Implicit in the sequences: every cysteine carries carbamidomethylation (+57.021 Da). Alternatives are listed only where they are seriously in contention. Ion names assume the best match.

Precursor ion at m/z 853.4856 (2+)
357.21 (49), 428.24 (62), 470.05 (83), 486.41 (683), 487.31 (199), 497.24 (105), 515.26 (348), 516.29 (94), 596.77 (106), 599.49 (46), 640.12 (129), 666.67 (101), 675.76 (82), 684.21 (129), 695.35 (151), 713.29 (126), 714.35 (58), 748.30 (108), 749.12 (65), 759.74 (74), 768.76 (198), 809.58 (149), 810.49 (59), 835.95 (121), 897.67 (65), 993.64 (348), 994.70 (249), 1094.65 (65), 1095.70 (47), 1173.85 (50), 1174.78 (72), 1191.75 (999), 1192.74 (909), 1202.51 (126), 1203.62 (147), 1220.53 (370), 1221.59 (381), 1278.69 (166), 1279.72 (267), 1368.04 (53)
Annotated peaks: 1191.75 -> y(11) | 1192.74 -> y(11) isotope | 486.41 -> y(4) | 1220.53 -> b(12) | 515.26 -> b(5) | 993.64 -> y(9) | 994.70 -> y(9) isotope | 768.76 -> y(14)(2+) | 1278.69 -> y(12) | 695.35 -> b(7)-H2O | 809.58 -> y(7) | 640.12 -> y(12)(2+) | 1202.51 -> b(12)-H2O | 713.29 -> b(7) | 596.77 -> y(11)(2+) | 497.24 -> b(5)-H2O | 666.67 -> y(13)-H2O(2+) | 516.29 -> b(5) isotope | 675.76 -> y(13)(2+) | 759.74 -> y(14)-H2O(2+) | 1174.78 -> y(11)-NH3 | 897.67 -> b(9) | 1094.65 -> y(10) | 428.24 -> b(4) | 714.35 -> b(7) isotope | 1173.85 -> y(11)-H2O | 357.21 -> b(3) | 1095.70 -> y(10) isotope | 599.49 -> y(5)
Best candidate: GLWASPTPSPLLPTLR (high)
Modifications: none
Formula: C80H128N20O21
Error: +0.2 ppm
Matched intensity: 79%
Backbone bonds with an ion: 9 of 15
Protein's organism: Oryza sativa
Precursor neutral mass: 1704.957 Da

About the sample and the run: Species of origin: Oryza sativa. Shotgun proteogenomics of undifferentiated cultured rice cells to build a proteome database that maps peptides to the rice genome and finds novel gene features. Tryptic digests were analysed unfractionated or after strong cation exchange or isoelectric focusing fractionation. Recorded for this sample: material: undifferentiated cultured cells; extract: tryptic digest. The peptides come from proteins digested with trypsin. Spectra were acquired on LTQ Orbitrap. The fragment scans are low resolution (about ±0.5 m/z).